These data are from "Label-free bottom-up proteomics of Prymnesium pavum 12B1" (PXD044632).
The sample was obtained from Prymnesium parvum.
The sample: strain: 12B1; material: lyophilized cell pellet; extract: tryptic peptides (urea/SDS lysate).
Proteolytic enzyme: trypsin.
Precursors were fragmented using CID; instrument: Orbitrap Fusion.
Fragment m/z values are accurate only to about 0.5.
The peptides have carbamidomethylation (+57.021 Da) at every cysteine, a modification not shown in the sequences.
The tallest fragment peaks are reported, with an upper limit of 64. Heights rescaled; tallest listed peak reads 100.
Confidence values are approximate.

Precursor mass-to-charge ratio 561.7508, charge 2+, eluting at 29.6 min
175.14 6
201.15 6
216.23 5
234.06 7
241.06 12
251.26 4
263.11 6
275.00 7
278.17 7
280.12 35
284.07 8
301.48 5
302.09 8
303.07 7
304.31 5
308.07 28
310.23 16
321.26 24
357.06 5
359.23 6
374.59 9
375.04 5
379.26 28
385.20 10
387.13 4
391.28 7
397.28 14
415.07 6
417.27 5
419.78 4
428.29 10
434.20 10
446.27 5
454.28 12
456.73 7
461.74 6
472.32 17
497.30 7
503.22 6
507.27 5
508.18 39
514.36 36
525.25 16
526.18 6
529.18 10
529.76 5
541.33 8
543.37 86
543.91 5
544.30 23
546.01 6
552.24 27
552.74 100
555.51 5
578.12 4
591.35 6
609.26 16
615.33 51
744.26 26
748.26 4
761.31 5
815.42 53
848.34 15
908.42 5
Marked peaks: 175.14: y1 +R | 417.27: y3 +NQ | 514.36: y4 +P | 615.33: y5 +T | 744.26: y6 +E | 815.42: y7 +A | 308.07: b2 +CF | 379.26: b3 +A | 508.18: b4 +E | 609.26: b5 +T | 497.30: y4-17 | 280.12: a2 | 552.74: precursor-18(2+)
Proposed sequence: CFAETPNQR
Reliability: very strong
Lower-ranked matches: nothing close
Theoretical neutral mass: 1121.4924 Da | Share of listed intensity explained: 46% | Cleavages seen: 6 of 8 | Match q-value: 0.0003 | Protein match: Tr-type G domain-containing protein (AB1Y20_002218, A0AB34JAH3) | Location: 702-710 | Neutral mass: 1121.487 Da